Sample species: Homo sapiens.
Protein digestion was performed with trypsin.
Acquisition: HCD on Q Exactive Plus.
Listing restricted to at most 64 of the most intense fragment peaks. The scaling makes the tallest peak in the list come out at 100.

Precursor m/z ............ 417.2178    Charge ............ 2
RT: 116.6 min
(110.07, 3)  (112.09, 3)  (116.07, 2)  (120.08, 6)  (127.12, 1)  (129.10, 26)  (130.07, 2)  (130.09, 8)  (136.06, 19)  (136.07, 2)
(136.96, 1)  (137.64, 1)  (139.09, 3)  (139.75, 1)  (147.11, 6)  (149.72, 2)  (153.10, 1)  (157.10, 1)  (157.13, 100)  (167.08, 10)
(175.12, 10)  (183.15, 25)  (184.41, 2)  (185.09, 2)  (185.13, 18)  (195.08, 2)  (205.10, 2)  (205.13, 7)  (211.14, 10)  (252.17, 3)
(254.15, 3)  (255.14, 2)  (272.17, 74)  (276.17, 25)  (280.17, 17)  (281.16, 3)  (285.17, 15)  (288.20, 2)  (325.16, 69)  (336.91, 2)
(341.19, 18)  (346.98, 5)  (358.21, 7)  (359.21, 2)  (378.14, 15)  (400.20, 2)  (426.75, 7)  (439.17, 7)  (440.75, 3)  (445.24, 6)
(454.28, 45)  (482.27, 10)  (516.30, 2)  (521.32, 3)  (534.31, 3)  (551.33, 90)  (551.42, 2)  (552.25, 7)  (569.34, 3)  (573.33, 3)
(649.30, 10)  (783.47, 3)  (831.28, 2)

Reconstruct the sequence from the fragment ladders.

Precursor m/z 417.2178, charge 2+, neutral mass 832.421 Da.

y series, C-terminal end first, starting from the mass of water plus a proton (19.018):
y1 175.12: +156.10 = R
y2 272.17: +97.05 = P
y3 439.17: +167.00 = S(+79.97)
y4 552.25: +113.08 = L/I
y5 649.30: +97.05 = P
Intact peptide (MH+) less the final y ion: 184.13 = possibly A + L/I

Combined: [184.13]PLS[Phospho]PR. These steps give only the mass of each gap. Each L may be isoleucine.

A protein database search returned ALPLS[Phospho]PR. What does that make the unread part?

AL accounts for the 184.13 gap (calc. 184.121).
Its calculated mass is 832.421 Da, and the precursor gives 832.421.

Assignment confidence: confident
What each peak is: 112.09 [imm R-NH3], 157.13 [a2], 175.12 [y1], 183.15 [int. LP-CO], 185.13 [b2], 211.14 [int. LP], 255.14 [y2-NH3], 272.17 [y2], 276.17 [y5-H3PO4++], 325.16 [y5++], 341.19 [y3-H3PO4], 378.14 [int. PLS[Phospho]], 439.17 [y3], 454.28 [y4-H3PO4], 551.33 [y5-H3PO4], 552.25 [y4], 649.30 [y5]